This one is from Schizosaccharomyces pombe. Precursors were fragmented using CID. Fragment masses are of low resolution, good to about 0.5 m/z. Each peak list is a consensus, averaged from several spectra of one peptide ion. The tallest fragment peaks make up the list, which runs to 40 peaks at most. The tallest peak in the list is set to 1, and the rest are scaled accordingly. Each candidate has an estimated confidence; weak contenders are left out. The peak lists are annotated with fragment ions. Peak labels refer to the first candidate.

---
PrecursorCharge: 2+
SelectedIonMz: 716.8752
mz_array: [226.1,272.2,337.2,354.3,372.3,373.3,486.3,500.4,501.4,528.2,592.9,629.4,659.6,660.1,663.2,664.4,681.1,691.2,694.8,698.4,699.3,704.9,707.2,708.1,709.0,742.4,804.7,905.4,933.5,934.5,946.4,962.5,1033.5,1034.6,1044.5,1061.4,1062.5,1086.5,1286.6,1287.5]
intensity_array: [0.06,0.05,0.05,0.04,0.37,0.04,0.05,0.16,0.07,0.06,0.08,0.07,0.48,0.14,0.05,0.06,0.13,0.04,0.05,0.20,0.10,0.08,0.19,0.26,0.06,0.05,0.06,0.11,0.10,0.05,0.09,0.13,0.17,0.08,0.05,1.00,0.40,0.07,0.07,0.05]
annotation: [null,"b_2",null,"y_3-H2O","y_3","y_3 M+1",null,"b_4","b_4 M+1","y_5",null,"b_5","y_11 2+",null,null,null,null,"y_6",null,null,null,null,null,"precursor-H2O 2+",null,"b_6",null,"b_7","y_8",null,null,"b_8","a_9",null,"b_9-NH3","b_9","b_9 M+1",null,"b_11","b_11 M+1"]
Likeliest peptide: DRLDELYGVPQK
Est. probability: 0.99
Mods: none
Elemental formula: C63H101N17O21
Calculated mass: 1431.7358 Da
Bond coverage: 9 of 11
Source protein: Trehalose-phosphatase (tpp1, P78875)
Species: Schizosaccharomyces pombe
Residues whose order the peaks leave open: L3-D4, P10-Q11